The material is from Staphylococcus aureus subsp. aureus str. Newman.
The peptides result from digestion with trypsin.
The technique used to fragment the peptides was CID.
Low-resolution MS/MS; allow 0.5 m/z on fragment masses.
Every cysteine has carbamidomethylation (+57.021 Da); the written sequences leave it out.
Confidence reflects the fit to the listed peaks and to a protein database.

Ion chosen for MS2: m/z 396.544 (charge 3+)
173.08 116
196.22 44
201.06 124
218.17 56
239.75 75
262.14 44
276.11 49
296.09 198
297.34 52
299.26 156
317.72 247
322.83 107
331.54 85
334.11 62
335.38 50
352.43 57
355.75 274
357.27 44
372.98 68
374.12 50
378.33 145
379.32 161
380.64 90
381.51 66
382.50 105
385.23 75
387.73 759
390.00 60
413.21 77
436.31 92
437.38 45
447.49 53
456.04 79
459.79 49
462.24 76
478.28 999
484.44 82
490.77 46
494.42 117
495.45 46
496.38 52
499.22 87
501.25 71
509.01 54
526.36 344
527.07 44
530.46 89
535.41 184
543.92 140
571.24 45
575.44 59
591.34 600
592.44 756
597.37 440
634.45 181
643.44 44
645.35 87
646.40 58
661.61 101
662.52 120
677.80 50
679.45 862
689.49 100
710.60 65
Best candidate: LSTGHTLVM[+15.9949]GR (confidence 0.70); else something else (confidence 0.30)
Marked peaks: y4 (478.28), y5 (591.34), b6 (597.37), b7^2 (355.75), y5^2 or y8^3 (296.09), y3 (379.32), b6^2 (299.26), b2 (201.06), y9^2 (494.42), a2 (173.08), b5 (496.38)